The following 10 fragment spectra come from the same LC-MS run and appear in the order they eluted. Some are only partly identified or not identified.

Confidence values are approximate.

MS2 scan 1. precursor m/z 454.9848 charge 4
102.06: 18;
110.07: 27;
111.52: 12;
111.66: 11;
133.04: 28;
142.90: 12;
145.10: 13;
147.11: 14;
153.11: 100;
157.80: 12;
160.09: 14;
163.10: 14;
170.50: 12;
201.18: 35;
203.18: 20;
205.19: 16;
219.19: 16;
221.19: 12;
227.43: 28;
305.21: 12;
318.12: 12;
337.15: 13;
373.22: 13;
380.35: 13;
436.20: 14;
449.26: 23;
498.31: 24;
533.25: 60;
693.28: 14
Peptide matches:
* [iTRAQ8plex]-SGNK[iTRAQ8plex]EC[Carbamidomethyl]PTC[Carbamidomethyl]R	probable
Modifications: an iTRAQ 8-plex tag on the N-terminus, an iTRAQ 8-plex tag on K4, carbamidomethylation on C6 and carbamidomethylation on C9
Bonds covered: 5 of 9
Measured neutral mass: 1815.910 Da
Annotation:
mz,ion
102.06,Imm-E
133.04,Imm-C(cam)
305.21,tag ion
318.12,y2-NH3
436.20,y3
449.26,b2
498.31,b4^2
533.25,y4
693.28,y5

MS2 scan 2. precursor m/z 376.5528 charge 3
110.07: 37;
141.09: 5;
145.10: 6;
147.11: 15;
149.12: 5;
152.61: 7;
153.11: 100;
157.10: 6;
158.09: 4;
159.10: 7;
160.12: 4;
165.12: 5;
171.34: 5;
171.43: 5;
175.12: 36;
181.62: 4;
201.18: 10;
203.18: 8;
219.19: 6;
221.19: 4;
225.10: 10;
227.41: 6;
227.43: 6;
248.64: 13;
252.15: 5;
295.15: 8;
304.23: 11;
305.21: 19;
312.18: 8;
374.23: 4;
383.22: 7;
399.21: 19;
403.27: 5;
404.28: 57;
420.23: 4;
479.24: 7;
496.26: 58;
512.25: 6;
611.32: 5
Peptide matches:
* [iTRAQ8plex]-VLDPSHR	probable
Modifications: an iTRAQ 8-plex tag on the N-terminus
Bonds covered: 5 of 6
Protein match: Tyrosine-protein kinase (JAK1, A0A8C2QT82)
Measured neutral mass: 1126.637 Da
Annotation:
mz,ion
110.07,Imm-H
158.09,y1-NH3
175.12,y1
225.10,int. SH
248.64,y4^2
295.15,y2-NH3
312.18,y2
399.21,y3
404.28,b1
479.24,y4-NH3
496.26,y4

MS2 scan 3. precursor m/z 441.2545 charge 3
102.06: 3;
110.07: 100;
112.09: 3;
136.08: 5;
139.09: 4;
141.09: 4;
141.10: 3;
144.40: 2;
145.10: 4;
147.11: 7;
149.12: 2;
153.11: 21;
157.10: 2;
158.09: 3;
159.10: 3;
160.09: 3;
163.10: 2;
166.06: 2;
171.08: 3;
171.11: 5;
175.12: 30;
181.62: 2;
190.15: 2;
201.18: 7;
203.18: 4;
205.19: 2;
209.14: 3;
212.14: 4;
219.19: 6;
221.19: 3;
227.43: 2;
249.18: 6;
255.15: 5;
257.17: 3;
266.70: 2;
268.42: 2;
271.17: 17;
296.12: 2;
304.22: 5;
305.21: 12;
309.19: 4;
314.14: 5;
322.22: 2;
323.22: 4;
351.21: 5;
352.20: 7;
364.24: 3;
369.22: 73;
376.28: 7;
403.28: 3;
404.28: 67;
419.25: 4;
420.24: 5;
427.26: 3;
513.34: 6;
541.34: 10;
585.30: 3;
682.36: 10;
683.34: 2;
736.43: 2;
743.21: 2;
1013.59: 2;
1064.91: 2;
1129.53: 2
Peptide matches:
* [iTRAQ8plex]-VHVPTDPPR	likely
Measured neutral mass: 1320.742 Da
Annotation:
mz,ion
110.07,Imm-H
112.09,Imm-R-NH3
158.09,y1-NH3
175.12,y1
255.15,y2-NH3
271.17,b2^2
296.12,int. PTD-H2O
314.14,int. PTD
351.21,y3-H2O
352.20,y3-NH3
369.22,y3
376.28,a1
404.28,b1
513.34,a2
541.34,b2
585.30,y5
682.36,y6

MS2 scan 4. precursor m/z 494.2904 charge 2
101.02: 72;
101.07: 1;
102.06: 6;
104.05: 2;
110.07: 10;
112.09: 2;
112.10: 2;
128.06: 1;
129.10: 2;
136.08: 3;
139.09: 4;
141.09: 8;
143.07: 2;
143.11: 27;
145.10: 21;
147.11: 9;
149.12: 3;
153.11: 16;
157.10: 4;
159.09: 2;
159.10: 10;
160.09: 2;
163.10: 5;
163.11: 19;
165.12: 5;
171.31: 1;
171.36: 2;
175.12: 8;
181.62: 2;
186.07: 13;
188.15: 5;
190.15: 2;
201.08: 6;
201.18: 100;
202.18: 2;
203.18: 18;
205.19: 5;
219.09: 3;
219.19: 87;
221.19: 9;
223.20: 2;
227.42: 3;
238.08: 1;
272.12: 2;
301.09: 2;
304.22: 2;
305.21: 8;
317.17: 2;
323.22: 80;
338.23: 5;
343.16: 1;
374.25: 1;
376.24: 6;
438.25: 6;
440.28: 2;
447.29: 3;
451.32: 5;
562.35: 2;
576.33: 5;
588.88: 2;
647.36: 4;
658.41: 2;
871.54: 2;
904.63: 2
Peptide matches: unidentified
Measured neutral mass: 986.566 Da

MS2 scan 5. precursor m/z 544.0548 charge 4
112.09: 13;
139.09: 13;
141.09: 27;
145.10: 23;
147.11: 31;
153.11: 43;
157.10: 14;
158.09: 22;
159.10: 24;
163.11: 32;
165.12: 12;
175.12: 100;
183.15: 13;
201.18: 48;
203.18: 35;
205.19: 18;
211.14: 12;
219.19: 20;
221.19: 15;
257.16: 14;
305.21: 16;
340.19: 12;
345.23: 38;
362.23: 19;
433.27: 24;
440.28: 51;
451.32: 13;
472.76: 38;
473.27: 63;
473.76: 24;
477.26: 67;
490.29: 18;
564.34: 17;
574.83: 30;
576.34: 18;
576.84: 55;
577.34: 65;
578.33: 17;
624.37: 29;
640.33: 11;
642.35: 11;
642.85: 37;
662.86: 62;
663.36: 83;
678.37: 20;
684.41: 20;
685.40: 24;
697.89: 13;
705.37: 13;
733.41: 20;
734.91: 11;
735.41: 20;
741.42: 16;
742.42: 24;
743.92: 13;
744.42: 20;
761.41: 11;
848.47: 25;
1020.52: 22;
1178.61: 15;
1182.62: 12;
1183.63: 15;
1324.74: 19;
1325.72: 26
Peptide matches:
* [iTRAQ8plex]-QGSTTFVSDRPLEK[iTRAQ8plex]	probable
Modifications: an iTRAQ 8-plex tag on the N-terminus and an iTRAQ 8-plex tag on K14
Bonds covered: 7 of 13
Measured neutral mass: 2172.190 Da
Annotation:
mz,ion
112.09,Imm-R-NH3
433.27,b1
451.32,y1
473.27,b2-NH3
490.29,b2
574.83,y7^2
624.37,y8^2
678.37,b4
697.89,y9^2
761.41,b5-H2O

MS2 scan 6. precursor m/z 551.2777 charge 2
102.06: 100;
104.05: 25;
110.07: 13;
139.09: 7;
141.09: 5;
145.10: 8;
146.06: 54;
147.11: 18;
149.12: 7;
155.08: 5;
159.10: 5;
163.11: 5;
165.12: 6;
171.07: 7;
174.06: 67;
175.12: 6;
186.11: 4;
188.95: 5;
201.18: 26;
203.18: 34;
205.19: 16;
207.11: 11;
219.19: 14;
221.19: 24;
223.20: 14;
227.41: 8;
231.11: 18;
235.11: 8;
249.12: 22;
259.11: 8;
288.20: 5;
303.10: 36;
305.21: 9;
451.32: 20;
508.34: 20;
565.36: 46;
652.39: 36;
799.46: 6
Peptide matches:
* [Acetyl]-MEFSGGK[iTRAQ8plex]	probable
Modifications: acetylation on the N-terminus and an iTRAQ 8-plex tag on K7
Bonds covered: 6 of 6
Measured neutral mass: 1100.541 Da
Annotation:
mz,ion
102.06,Imm-E
104.05,Imm-M
146.06,a1
174.06,b1
207.11,int. FS-CO
235.11,int. FS
303.10,b2
451.32,y1
508.34,y2
565.36,y3
652.39,y4
799.46,y5

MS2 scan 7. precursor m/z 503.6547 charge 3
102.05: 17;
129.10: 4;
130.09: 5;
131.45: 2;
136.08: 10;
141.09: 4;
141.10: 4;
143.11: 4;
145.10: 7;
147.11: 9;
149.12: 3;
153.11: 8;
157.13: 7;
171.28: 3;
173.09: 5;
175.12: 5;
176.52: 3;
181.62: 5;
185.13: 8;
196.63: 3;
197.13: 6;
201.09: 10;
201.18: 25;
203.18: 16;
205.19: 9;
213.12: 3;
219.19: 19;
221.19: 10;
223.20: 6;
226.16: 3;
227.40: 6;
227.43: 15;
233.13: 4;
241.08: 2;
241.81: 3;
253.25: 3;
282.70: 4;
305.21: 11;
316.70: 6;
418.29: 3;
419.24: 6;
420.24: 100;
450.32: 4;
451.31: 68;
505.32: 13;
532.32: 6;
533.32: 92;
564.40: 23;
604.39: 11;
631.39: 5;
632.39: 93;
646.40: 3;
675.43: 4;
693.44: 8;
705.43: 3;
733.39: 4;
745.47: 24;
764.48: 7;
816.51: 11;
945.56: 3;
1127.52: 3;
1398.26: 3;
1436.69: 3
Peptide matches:
* [iTRAQ8plex]-DIVLAEIK[iTRAQ8plex]	probable
Modifications: an iTRAQ 8-plex tag on the N-terminus and an iTRAQ 8-plex tag on K8
Bonds covered: 7 of 7
Protein match: Molybdenum cofactor biosynthesis protein 1 (MOCS1, A0A452E0P0)
Measured neutral mass: 1507.942 Da
Annotation:
mz,ion
102.05,Imm-E
173.09,int. AE-CO
201.09,int. AE
226.16,y1^2
282.70,y2^2
305.21,tag ion
420.24,b1
451.31,y1
505.32,a2
533.32,b2
564.40,y2
604.39,a3
632.39,b3
675.43,y3-H2O
693.44,y3
745.47,b4
764.48,y4
816.51,b5
945.56,b6

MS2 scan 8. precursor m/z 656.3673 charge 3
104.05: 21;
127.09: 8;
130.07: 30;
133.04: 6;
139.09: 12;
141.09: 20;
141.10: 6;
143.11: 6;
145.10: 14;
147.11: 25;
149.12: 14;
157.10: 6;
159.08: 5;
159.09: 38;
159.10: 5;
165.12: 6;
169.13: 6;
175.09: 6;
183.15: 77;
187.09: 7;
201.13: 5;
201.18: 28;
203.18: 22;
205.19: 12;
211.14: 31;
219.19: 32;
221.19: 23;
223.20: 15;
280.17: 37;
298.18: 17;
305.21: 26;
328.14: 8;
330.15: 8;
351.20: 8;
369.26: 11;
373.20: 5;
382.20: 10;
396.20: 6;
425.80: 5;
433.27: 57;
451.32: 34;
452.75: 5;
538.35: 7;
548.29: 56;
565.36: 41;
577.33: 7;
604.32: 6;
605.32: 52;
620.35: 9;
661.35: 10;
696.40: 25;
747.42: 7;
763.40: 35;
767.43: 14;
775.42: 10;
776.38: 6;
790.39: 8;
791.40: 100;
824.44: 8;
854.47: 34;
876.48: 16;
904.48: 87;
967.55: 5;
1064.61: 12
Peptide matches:
* [iTRAQ8plex]-QNGWLPISAMNK[iTRAQ8plex]	probable
Modifications: an iTRAQ 8-plex tag on the N-terminus and an iTRAQ 8-plex tag on K12
Bonds covered: 9 of 11
Measured neutral mass: 1966.080 Da
Annotation:
mz,ion
104.05,Imm-M
159.09,Imm-W
305.21,tag ion
433.27,b1
451.32,y1
565.36,y2
604.32,b3
696.40,y3
767.43,y4
854.47,y5
967.55,y6
1064.61,y7

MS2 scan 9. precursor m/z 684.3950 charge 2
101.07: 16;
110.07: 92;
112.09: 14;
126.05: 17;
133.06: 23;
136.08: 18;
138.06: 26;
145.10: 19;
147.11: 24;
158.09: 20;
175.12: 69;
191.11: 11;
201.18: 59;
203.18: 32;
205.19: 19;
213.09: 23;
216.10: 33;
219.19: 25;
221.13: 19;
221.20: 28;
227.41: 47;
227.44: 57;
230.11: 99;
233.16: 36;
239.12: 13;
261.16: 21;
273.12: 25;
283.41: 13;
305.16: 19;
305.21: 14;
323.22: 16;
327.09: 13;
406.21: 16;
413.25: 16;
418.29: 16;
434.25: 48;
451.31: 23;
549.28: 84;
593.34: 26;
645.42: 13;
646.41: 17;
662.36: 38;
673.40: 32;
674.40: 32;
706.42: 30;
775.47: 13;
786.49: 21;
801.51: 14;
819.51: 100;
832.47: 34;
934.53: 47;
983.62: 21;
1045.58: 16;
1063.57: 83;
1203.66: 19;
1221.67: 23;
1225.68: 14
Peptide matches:
* [iTRAQ8plex]-EDLLGLTFR	probable
Modifications: an iTRAQ 8-plex tag on the N-terminus
Bonds covered: 6 of 8
Measured neutral mass: 1366.775 Da
Annotation:
mz,ion
112.09,Imm-R-NH3
158.09,y1-NH3
175.12,y1
305.16,y2-NH3
406.21,y3-NH3
434.25,b1
549.28,b2
593.34,y5
662.36,b3
706.42,y6
819.51,y7
832.47,b5
934.53,y8

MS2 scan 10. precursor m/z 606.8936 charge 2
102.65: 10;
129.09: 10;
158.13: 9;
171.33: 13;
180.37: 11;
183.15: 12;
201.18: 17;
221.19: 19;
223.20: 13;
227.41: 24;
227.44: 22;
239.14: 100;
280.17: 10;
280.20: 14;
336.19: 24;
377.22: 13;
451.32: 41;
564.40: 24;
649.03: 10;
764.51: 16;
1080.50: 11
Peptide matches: unassigned
Measured neutral mass: 1211.773 Da

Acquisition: The sample material stems from Capra hircus. Experimental condition: strain: Anhui white goat; material: ovary; itraq mix: prepubertal and pubertal ovaries. The peptides result from digestion with trypsin. These spectra were measured on Q Exactive HF.